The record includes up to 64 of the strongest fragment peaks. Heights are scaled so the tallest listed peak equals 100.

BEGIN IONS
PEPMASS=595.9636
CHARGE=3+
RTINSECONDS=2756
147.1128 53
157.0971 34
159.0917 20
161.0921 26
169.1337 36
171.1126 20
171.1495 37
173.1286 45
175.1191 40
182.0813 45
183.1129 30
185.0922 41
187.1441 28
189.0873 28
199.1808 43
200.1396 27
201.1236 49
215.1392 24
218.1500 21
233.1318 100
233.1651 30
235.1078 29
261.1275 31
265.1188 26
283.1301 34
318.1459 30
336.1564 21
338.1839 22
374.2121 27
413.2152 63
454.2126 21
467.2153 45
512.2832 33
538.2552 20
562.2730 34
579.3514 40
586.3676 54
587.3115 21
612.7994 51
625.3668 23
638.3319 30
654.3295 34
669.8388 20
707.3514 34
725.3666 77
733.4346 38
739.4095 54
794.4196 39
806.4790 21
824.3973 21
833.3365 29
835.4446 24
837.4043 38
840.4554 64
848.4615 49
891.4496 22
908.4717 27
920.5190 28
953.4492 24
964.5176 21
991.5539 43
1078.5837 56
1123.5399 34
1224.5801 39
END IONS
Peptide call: M[+15.9949]ILDDGGDLTNLVHEK, probability 99%
Mods: oxidation on M1
Intensity explained: 21%
Bonds covered: 9 of 15
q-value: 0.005
Cleavage: one end was not made by the enzyme
Order taken from the database: M1-I2, D4-D8, H14-E15
Fragment annotation: 147.1128 y1, 233.1318 a2, 261.1275 b2, 374.2121 b3, 413.2152 y3, 512.2832 y4, 625.3668 y5, 739.4095 y6, 833.3365 b8, 840.4554 y7

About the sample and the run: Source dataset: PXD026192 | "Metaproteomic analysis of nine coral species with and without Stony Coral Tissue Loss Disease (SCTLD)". Recorded for this sample: organism: Pseudodiploria strigosa; material: coral nubbin (tissue with skeleton). The digestion used trypsin. Measurements were performed with Orbitrap Fusion Lumos as the instrument.